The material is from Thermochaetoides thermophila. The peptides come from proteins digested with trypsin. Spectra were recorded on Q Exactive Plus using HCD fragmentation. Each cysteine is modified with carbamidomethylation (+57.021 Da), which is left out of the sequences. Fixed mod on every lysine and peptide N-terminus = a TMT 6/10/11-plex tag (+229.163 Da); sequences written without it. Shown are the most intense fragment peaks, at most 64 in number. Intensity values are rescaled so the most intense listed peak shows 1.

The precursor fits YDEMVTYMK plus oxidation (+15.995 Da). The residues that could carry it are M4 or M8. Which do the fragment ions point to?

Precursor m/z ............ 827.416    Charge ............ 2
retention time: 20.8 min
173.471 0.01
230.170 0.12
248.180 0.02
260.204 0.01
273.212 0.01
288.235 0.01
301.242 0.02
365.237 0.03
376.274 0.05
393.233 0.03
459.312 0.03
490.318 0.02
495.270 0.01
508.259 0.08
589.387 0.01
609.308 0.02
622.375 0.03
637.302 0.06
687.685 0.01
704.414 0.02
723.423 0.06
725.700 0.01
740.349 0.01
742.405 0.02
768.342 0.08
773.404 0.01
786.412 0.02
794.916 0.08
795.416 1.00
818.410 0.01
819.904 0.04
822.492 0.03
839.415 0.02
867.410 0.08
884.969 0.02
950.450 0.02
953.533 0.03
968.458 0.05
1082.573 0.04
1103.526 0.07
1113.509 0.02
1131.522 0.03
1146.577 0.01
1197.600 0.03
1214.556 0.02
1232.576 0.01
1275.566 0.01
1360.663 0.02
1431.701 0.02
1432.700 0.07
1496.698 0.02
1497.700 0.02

Checked against b4 at 768.342, b5 at 867.410 and b6 at 968.458: M8 fits, no fit for M4. The modification is assigned to M8: YDEMVTYM[Oxidation]K.

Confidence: 0.99
Fragment annotation: 795.416 precursor-CH4SO++, 230.170 whole tag, 867.410 b5, 768.342 b4, 508.259 b2, 1103.526 a7, 637.302 b3, 723.423 y4-CH4SO, 968.458 b6, 376.274 y1, 1082.573 y7-CH4SO, 622.375 y3-CH4SO, 953.533 y6-CH4SO, 822.492 y5-CH4SO, 459.312 y2-CH4SO, 1197.600 y8-CH4SO, 393.233 b1, 1131.522 b7, 365.237 a1, 839.415 a5, 609.308 a3, 950.450 b6-H2O, 1113.509 b7-H2O, 1214.556 b8-CH4SO, 740.349 a4, 818.410 precursor-H2O++, 1146.577 y7